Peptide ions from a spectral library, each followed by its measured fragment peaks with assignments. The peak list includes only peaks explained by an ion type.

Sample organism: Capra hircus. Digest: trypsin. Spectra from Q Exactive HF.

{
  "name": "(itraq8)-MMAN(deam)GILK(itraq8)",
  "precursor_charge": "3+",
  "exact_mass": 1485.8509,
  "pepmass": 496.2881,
  "msms": {"451.314": [999, "y1"], "436.249": [961, "b1"], "567.290": [505, "b2"], "564.398": [459, "y2"], "810.375": [437, "b5"], "638.326": [341, "b3"], "104.053": [295, "immonium M"], "305.209": [223, "tag ion"], "782.380": [178, "a5"], "539.295": [134, "a2"], "408.254": [132, "a1"], "753.354": [112, "b4"], "145.061": [86, "int(N(deam)G-CO)"], "610.327": [66, "a3"], "895.465": [43, "a6"], "923.459": [41, "b6"], "282.704": [37, "y2(2+)"], "173.056": [31, "int(N(deam)G)"], "677.485": [30, "y3"]}
}
Probability correct: 99%